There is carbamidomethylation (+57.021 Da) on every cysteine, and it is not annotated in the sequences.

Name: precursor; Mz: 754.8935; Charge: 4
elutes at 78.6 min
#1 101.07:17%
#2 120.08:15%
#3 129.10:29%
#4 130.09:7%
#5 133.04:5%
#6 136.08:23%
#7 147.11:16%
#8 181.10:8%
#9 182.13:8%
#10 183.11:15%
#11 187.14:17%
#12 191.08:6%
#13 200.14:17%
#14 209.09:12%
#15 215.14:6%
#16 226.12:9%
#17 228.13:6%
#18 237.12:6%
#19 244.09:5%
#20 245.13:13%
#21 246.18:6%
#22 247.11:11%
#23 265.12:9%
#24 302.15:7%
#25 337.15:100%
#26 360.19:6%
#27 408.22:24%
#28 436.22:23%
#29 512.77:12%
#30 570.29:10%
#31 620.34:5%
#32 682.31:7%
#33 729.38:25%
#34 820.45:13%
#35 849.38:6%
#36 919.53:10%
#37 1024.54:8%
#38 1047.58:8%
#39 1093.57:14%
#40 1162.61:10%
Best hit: EPQVYTLPPSRDELTKN[Deamidated]QVSLTCLVK, 85%; else another sequence or form, 15%
Chemical formula: C132H218N34O44S
Theoretical neutral mass: 3015.5587 Da
Precursor error: -4.6 ppm
Explained intensity: 75%
Backbone bonds with an ion: 8 of 25
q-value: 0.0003
Observed mass: 3015.545 Da
Peak labels: b3-H2O = 337.15; y1-H2O = 129.10; y19(3+) = 729.38; b4-H2O = 436.22; immonium Y = 136.08; int TL-CO = 187.14; immonium Q = 101.07; int QV-CO = 200.14; y1 = 147.11; y19(2+) = 1093.57; y7 = 820.45; b2-H2O = 209.09; int YT-H2O = 247.11; y10 = 1162.61; y8 = 919.53; int YT = 265.12; int PQ = 226.12; y9 = 1047.58; y1-NH3 = 130.09; int PPSRDE = 682.31; int YT-CO = 237.12; int TL = 215.14; y2 = 246.18; int QV = 228.13; y5 = 620.34; int N[Deamidated]Q = 244.09; immonium C(cam) = 133.04

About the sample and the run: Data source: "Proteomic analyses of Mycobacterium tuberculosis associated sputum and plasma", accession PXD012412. The study's record names Mycobacterium tuberculosis and Homo sapiens. Conditions of this sample: extract: FASP tryptic digest. Protein cleavage by trypsin. For these measurements the instrument was Q Exactive and fragmentation was done by HCD.